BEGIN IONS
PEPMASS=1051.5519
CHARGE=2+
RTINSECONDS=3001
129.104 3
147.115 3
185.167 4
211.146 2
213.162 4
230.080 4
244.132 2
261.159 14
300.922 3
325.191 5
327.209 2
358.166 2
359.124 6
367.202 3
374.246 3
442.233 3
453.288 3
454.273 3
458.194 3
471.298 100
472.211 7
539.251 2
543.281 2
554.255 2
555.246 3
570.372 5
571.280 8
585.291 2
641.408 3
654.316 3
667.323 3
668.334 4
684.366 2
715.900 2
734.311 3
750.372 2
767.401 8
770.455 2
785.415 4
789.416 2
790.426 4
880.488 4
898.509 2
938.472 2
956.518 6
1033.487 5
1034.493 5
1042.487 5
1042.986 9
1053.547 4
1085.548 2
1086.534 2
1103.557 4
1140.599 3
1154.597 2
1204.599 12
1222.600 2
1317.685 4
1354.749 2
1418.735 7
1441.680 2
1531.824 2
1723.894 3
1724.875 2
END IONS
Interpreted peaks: 147.115 = y_1 +K | 261.159 = y_2 +N | 374.246 = y_3 +L | 471.298 = y_4 +P | 570.372 = y_5 +V | 641.408 = y_6 +A | 770.455 = y_7 +E | 956.518 = y_9 +GE | 1103.557 = y_10 +M(ox) | 1204.599 = y_11 +T | 1317.685 = y_12 +I | 1418.735 = y_13 +T | 1531.824 = y_14 +L | 213.162 = b_2 +IV | 327.209 = b_3 +N | 442.233 = b_4 +D | 571.280 = b_5 +E | 684.366 = b_6 +L | 785.415 = b_7 +T | 898.509 = b_8 +I | 129.104 = y_1-H2O | 244.132 = y_2-NH3 | 453.288 = y_4-H2O | 454.273 = y_4-NH3 | 1085.548 = y_10-H2O | 1086.534 = y_10-NH3 | 543.281 = y_10-H2O 2+ | 1140.599 = y_11-CH4SO | 554.255 = b_5-NH3 | 767.401 = b_7-H2O | 880.488 = b_8-H2O | 185.167 = a_2 | 211.146 = int PL | 230.080 = int ND | 325.191 = int PLN | 358.166 = int DEL | 359.124 = int NDE | 458.194 = int VNDE | 472.211 = int NDEL
Candidate: IVNDELTITM(ox)GEEAVPLNK
Posterior probability: 99%
Elemental formula: C90H152N22O33S | Theoretical neutral mass: 2101.0613 Da | Explained intensity: 76% | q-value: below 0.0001

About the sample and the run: Sample details: material: bacterial cells; medium: meat simulation medium; time: exponential growth phase. The protease here was trypsin. Acquired on Q Exactive HF-X with HCD.